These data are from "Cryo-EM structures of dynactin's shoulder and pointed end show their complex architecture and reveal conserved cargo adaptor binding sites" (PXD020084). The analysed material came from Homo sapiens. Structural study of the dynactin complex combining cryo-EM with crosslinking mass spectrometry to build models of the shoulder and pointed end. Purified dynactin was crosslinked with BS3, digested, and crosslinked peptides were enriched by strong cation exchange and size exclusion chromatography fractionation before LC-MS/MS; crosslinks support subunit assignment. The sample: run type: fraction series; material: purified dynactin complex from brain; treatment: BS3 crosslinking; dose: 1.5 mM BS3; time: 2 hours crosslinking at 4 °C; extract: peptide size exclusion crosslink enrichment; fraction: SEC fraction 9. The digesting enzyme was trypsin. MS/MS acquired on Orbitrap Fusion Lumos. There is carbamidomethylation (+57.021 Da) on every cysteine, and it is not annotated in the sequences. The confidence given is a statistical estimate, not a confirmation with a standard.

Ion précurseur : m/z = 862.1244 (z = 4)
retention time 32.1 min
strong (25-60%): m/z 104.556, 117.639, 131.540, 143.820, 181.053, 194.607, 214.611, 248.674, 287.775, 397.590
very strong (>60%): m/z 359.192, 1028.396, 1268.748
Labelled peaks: y3 +PDK (359.192), y19(2+) (1028.396)
Putative IDs:
  MLPHAPGVQM[Oxidation]QAIPEDAVHEDSGDEDGEDPDK [low]
  M[Oxidation]LPHAPGVQMQAIPEDAVHEDSGDEDGEDPDK [very low]
Too few site-determining ions to place the modification firmly.
Measured neutral mass: 3444.468 Da